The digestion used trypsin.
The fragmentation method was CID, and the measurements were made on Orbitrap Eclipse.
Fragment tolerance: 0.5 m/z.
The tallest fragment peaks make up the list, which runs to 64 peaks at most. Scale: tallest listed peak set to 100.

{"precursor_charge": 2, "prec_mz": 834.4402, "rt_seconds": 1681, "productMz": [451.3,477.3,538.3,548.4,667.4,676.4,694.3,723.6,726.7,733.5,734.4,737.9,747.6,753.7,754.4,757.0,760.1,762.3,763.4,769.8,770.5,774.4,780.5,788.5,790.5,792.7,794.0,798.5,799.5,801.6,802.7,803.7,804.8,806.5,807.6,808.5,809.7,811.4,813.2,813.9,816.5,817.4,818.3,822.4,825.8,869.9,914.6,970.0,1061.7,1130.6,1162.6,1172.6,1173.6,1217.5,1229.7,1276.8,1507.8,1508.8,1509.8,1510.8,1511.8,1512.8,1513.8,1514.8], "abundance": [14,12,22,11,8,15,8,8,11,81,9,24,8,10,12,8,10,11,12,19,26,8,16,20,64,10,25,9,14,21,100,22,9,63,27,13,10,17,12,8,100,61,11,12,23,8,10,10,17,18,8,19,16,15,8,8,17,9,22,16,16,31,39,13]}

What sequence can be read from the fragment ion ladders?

In neutral form, the 2+ precursor at m/z 834.4402 has a mass of 1666.866 Da.

The y series is read from the C-terminus and starts from water plus a proton (19.018):
y1 451.3: +432.3 = K(+304.21)
y2 538.3: +87.0 = S
y3 667.4: +129.1 = E
y4 754.4: +87.0 = S
y? 1061.7: +307.3 = a gap, perhaps C(+57.02) + F, or C(+57.02) + M(+15.99)
y? 1162.6: +100.9 = T
y? 1276.8: +114.2 = N
Difference between MH+ and the last y ion: 391.1 = S with the terminal +304.21

For the b series, read from the N-terminus and start from a proton (1.007):
b? 694.3: +693.3 = unidentified residues
b? 914.6: +220.3 = a gap, perhaps G + Y
b? 1130.6: +216.0 = a gap, perhaps D + T, or E + S
b? 1217.5: +86.9 = S
Taking water and the last b ion from MH+ leaves 432.4 = K(+304.21)

Between the cleavages of b 694.3 and y 1061.7, by the precursor mass: 87.1 = S

Putting the steps together: [+304.2071]-SNTS<gap 220.3>SESK[+304.2071]. This is not a full sequence.

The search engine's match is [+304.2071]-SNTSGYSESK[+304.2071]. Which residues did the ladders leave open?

GY weighs 220.085, for the gap of 220.3.
The whole peptide comes to 1666.866 Da, against 1666.866 measured.

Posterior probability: 0.99
Assigned peaks:
451.3  y(1)
538.3  y(2)
667.4  y(3)
676.4  b(4)-H2O
694.3  b(4)
733.5  b(5)-H2O
754.4  y(4)
825.8  prec-H2O²⁺
914.6  b(6)
1061.7  y(7)
1130.6  b(8)
1162.6  y(8)
1217.5  b(9)
1276.8  y(9)